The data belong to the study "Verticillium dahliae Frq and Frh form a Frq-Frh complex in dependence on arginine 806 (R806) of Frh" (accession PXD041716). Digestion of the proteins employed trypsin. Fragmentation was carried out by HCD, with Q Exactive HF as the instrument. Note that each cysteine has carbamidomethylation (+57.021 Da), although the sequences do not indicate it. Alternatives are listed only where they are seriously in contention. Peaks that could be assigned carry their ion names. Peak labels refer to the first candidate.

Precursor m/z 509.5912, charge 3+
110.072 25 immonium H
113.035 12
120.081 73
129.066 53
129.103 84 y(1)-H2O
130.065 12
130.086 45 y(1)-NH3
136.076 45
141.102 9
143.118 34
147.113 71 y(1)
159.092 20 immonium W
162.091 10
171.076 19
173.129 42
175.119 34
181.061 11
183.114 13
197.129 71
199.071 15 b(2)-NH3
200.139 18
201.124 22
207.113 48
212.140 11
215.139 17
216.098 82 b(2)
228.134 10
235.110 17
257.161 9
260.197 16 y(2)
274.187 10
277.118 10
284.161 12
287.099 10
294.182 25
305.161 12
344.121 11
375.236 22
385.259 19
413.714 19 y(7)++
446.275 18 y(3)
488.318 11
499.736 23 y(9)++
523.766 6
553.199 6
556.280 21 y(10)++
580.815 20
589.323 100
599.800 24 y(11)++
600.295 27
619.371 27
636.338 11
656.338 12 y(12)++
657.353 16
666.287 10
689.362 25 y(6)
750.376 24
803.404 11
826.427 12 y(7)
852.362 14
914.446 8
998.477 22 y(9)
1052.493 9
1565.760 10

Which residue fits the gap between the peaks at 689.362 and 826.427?
They sit 137.065 apart, and that matches histidine (H) (residue mass 137.059).

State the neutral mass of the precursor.
In daltons, 1525.752, from (m/z − 1.00728) × 3.

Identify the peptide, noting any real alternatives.
* TNLSIGDHGADWLK, 99%